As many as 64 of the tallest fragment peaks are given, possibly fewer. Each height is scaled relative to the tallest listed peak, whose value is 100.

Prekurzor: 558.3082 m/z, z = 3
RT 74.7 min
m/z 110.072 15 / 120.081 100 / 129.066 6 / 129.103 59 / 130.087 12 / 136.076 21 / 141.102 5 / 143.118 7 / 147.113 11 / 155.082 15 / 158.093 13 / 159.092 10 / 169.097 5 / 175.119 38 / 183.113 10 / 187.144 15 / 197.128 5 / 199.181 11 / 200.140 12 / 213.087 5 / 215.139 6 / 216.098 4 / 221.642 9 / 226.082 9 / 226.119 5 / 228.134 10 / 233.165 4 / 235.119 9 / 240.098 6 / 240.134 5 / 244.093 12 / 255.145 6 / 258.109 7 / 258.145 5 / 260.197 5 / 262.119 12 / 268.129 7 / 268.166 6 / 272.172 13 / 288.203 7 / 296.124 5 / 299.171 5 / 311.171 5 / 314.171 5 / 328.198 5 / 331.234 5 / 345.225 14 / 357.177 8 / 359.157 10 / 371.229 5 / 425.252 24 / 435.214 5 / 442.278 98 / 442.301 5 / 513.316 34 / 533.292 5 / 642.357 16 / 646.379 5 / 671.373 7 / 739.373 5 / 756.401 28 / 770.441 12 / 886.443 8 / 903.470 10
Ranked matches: {"AKLTEQVFNEAPGIR": 0.98}
Elemental formula: C74H121N21O23; Calculated mass: 1671.8944 Da; Precursor error: +5.0 ppm; Share of listed intensity explained: 69%; Bond coverage: 10 of 14; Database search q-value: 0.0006; From protein: Alanine aminotransferase 1 (Gpt, Q8QZR5); Location: 390-404; Taxon: Mus musculus; Measured neutral mass: 1671.903 Da; Order taken from the database: A1-K2, L3-Q6
Assignments:
120.081 → imm F
141.102 → internal AP-CO
155.082 → internal PG
158.093 → y1-NH3
169.097 → internal AP
175.119 → y1
183.113 → b2-NH3
187.144 → internal LT-CO
197.128 → internal LT-H2O
200.140 → b2
215.139 → internal LT
216.098 → internal NE-CO
221.642 → y4²⁺
226.082 → internal NE-H2O
226.119 → internal APG
228.134 → internal QV
240.098 → internal EQ-H2O
244.093 → internal NE
258.109 → internal EQ
262.119 → internal FN
268.166 → internal PGI
288.203 → y2
328.198 → y3-NH3
345.225 → y3
357.177 → internal EQV
359.157 → internal TEQ
425.252 → y4-NH3
442.278 → y4
513.316 → y5
642.357 → y6
671.373 → b6
739.373 → y7-NH3
756.401 → y7
770.441 → b7
886.443 → y8-NH3
903.470 → y8

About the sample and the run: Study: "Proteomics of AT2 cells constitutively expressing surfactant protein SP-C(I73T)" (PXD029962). Sample species: Mus musculus. Conditions of this sample: strain: C57BL/6J; material: isolated lung alveolar type 2 cells; genotype: wild type (WT/CreERT). Proteolysis was carried out with trypsin. Instrument used: Q Exactive HF. Fragmentation used: HCD.